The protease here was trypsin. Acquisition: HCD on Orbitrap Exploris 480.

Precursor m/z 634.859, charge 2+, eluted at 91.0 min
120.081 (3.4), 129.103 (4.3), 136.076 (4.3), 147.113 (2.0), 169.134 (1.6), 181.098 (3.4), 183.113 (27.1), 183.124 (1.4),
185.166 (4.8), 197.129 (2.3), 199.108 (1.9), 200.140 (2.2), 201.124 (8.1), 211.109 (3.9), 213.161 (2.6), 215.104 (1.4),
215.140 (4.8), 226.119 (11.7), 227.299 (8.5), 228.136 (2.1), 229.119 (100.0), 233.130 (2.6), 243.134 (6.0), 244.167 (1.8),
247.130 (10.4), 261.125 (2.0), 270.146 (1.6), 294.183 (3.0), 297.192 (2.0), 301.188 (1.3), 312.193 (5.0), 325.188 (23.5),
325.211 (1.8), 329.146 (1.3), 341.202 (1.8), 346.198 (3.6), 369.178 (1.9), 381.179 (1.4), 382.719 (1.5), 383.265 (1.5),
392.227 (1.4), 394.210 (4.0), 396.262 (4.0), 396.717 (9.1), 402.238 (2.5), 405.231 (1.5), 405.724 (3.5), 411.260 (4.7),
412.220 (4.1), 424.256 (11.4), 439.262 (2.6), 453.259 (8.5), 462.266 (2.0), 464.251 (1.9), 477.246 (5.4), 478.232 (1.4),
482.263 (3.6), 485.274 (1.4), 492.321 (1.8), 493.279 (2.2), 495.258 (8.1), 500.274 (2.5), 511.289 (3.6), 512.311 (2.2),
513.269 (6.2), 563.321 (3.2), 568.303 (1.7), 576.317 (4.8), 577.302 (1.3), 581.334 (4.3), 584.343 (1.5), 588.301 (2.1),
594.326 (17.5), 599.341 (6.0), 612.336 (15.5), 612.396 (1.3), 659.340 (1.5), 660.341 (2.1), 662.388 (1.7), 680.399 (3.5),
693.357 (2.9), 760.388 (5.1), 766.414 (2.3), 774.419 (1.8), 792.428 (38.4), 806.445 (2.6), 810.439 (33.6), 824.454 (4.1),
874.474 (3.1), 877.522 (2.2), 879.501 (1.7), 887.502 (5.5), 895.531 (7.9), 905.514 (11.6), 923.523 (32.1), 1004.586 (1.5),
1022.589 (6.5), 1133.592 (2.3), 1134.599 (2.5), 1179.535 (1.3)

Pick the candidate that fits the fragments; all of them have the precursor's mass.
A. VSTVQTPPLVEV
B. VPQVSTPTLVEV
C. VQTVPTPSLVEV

Candidate B. Number of matched b and y ions: 5 for A, 10 for B and 6 for C.

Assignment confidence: highly likely
Competing matches: PVQVSTPTLVEV (less likely)
Marked peaks (first sequence): 229.119 y2-H2O, 792.428 b8-H2O, 810.439 b8, 923.523 b9, 325.188 b3, 594.326 b6-H2O, 612.336 b6, 226.119 PQ internal, 905.514 b9-H2O, 424.256 b4, 247.130 y2, 895.531 a9, 1022.589 b10, 513.269 PQVST internal, 312.193 PTL internal, 185.166 LV-CO internal, 215.140 TL internal, 411.260 PTLV internal, 412.220 PQVS internal, 396.262 a4, 511.289 b5, 346.198 y3, 181.098 TP-H2O internal, 294.183 PTL-H2O internal, 213.161 LV internal, 1134.599 b11-NH3, 197.129 b2, 493.279 b5-H2O, 200.140 QV-CO internal, 228.136 QV internal, 297.192 a3, 199.108 TP internal, 169.134 a2, 584.343 a6, 1004.586 b10-H2O